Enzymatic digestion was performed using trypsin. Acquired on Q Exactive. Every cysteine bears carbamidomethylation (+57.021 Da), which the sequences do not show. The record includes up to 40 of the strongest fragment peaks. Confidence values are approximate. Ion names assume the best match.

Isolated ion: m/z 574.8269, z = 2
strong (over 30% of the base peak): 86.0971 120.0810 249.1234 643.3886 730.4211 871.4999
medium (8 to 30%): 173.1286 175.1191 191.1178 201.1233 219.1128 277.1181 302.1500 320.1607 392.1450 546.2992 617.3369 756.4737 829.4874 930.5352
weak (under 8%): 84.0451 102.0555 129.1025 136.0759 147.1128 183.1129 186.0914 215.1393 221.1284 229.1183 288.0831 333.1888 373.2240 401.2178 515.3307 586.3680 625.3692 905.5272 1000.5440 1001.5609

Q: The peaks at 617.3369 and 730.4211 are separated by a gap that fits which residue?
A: The match is leucine or isoleucine (L/I): gap 113.0842, residue mass 113.0841.

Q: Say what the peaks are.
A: 175.1191 -> y1+, 333.1888 -> y3+, 546.2992 -> y5+, 617.3369 -> y6+, 730.4211 -> y7+, 829.4874 -> y8+, 930.5352 -> y9+, 219.1128 -> b2+, 320.1607 -> b3+, 302.1500 -> b3-H2O+, 401.2178 -> b4-H2O+, 191.1178 -> a2+, 173.1286 -> internal TV-CO, 183.1129 -> internal TV-H2O, 201.1233 -> internal TV, 86.0971 -> Imm-L/I, 120.0810 -> Imm-F

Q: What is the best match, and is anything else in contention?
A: FATVLANVTGR
Probability: 0.99
Runners-up: none

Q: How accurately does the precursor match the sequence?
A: m/z (calc) = 574.8248; error = +3.7 ppm.

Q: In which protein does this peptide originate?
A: Efflux RND transporter permease subunit (F7D13_03795, A0ABX6EER7, Methylocystis rosea), residues 811 to 821; number of other genes with the same peptide: 1.

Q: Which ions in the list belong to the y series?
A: y1, y3, y5, y6, y7, y8 and y9.